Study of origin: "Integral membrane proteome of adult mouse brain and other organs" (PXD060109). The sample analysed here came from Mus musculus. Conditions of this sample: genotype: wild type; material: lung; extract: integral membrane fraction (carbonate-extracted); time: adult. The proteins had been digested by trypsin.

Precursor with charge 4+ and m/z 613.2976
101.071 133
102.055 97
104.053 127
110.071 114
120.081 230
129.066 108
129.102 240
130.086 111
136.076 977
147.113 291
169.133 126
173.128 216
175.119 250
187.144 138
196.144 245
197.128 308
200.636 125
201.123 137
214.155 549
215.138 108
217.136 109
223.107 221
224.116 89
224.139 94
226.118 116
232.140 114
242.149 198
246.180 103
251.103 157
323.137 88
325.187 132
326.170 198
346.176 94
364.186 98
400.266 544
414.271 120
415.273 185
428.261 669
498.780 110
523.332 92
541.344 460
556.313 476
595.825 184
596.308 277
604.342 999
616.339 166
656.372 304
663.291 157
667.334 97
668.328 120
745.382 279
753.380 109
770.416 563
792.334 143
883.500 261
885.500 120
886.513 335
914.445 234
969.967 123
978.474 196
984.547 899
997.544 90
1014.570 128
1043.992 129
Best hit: YSIMQGEYRDTFTIETDPKR, 90%
Mods: none
Elemental formula: C107H164N28O36S
Monoisotopic mass: 2449.1584 Da
Intensity explained: 28%
Bonds covered: 8 of 19
Source protein: Cadherin-5 (Cdh5, P55284)
Position in protein: 293-312
Measured neutral mass: 2449.161 Da
Order not shown by the fragments: Y1-S2, G6-I14, T16-D17, P18-K19
Peak annotations: y1 at 175.119 | y3 at 400.266 | y3 2+ at 200.636 | y5 at 616.339 | y6 at 745.382 | y15 2+ at 914.445 | y16 2+ at 978.474 | y17 2+ at 1043.992 | b2 at 251.103 | b3 at 364.186 | y16-NH3 2+ at 969.967 | b3-H2O at 346.176 | a2 at 223.107 | immonium Q at 101.071 | immonium E at 102.055 | immonium M at 104.053 | immonium F at 120.081 | immonium Y at 136.076